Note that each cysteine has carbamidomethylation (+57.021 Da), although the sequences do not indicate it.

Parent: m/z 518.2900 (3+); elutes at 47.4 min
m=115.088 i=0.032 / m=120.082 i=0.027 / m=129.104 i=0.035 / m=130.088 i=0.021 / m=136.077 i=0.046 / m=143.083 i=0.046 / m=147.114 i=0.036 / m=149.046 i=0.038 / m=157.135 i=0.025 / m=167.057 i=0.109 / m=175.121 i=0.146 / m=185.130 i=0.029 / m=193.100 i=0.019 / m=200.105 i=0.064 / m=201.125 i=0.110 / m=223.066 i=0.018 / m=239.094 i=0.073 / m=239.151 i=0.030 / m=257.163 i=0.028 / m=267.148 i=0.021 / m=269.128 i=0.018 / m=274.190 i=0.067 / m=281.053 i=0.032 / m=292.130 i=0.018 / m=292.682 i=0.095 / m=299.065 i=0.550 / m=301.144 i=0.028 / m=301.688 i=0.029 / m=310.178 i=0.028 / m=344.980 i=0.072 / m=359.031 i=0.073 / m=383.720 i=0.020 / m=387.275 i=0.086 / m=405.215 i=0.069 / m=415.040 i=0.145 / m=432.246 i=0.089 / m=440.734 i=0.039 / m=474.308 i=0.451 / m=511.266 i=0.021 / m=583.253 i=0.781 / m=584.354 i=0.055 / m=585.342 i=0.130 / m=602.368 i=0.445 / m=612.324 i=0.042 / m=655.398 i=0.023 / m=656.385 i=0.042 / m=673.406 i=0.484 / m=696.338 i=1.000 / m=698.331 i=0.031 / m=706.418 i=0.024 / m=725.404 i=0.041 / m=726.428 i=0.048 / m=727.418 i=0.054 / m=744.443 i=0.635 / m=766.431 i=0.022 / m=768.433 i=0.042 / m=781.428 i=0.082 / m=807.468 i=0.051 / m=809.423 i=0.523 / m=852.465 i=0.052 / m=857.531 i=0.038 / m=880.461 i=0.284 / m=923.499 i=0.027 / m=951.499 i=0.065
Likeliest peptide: (pyro)-QREADLLAAQSLVR
Probability correct: 99%
PTMs: cyclisation to pyroglutamate on the N-terminus
Elemental formula: C66H113N21O22
Monoisotopic mass: 1551.8369 Da
Precursor mass error: +7.2 ppm
Matched intensity: 77%
Taxon: Homo sapiens
Order not shown by the fragments: Q1-D5
Interpreted peaks: 696.338 = b6 | 583.253 = b5 | 744.443 = y7 | 809.423 = b7 | 673.406 = y6 | 474.308 = y4 | 602.368 = y5 | 880.461 = b8 | 175.121 = y1 | 585.342 = y5-NH3 | 201.125 = int(SL) | 292.682 = y5-H2O++ | 387.275 = y3 | 781.428 = a7 | 405.215 = b7++ | 274.190 = y2 | 951.499 = b9 | 200.105 = int(AQ) | 584.354 = y5-H2O | 727.418 = y7-NH3 | 852.465 = a8 | 726.428 = y7-H2O | 143.083 = int(AA) | 656.385 = y6-NH3 | 440.734 = b8++ | 857.531 = y8 | 115.088 = int(AA-CO) | 185.130 = int(LA) | 301.688 = y5++ | 257.163 = y2-NH3 | 923.499 = a9 | 157.135 = int(LA-CO) | 655.398 = y6-H2O | 292.130 = b5++

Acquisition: Source organism: Homo sapiens. The protease here was trypsin. Fragmentation mode: HCD.